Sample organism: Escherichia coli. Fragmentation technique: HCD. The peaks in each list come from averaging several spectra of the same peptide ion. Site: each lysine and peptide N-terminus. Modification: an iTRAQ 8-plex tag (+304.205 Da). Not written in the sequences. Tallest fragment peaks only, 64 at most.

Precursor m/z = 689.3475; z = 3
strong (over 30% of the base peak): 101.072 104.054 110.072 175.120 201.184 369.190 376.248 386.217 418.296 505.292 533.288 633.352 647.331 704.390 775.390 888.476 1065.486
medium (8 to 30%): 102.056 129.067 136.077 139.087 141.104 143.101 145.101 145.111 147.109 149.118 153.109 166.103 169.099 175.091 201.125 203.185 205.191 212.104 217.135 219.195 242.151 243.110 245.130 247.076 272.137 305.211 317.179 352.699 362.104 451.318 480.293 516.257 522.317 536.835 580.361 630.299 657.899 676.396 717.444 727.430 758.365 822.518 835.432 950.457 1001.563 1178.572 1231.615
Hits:
- AEQAMDDLLQNFPNR: near certain, 99%
PTMs: only the fixed ones | Calculated mass: 2065.0205 Da | Backbone bonds with an ion: 13 of 14 | Protein's organism: Escherichia coli | Residues the ladder does not order: P13-N14
Fragment matches: {"b7": 1065.486, "y3": 386.217, "y6": 775.390, "b4": 704.390, "b3": 633.352, "b1": 376.248, "y5": 647.331, "imm(M)": 104.054, "b2": 505.292, "y3-NH3": 369.190, "y1": 175.120, "y7": 888.476, "y4": 533.288, "imm(Q)": 101.072, "tag ion": 305.211, "b8": 1178.572, "y6-NH3": 758.365, "imm(E)": 102.056, "internal FP-CO": 217.135, "internal MDD": 362.104, "internal QN": 243.110, "y10": 1231.615, "y2-NH3": 272.137, "internal PN": 212.104, "internal LQ": 242.151, "b6": 950.457, "b5": 835.432, "internal MD": 247.076, "y8": 1001.563, "y4-NH3": 516.257, "a4": 676.396, "internal FP": 245.130, "y5-NH3": 630.299}